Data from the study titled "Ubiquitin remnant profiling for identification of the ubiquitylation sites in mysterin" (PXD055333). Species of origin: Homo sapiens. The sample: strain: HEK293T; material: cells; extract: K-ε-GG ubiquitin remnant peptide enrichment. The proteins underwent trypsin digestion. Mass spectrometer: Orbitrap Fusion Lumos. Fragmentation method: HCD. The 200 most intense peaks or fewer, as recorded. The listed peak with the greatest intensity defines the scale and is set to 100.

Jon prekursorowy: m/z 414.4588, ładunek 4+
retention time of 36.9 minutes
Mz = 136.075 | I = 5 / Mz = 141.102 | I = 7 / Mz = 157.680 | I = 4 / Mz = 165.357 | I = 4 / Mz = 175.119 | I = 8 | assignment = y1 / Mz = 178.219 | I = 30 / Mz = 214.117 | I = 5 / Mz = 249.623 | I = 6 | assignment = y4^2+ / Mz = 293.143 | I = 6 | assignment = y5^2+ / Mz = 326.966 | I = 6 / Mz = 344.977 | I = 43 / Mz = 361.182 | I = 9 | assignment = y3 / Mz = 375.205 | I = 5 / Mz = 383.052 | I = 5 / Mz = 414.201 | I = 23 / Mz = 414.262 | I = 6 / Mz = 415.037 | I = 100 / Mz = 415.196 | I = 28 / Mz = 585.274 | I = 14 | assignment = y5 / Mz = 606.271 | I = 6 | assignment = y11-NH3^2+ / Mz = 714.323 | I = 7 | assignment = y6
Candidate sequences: {"IAK(gg)QSGELESHADR": "90%"}
Formula: C67H111N23O26 | Theoretical neutral mass: 1653.8071 Da | Bond coverage: 5 of 13 | Neutral mass: 1653.806 Da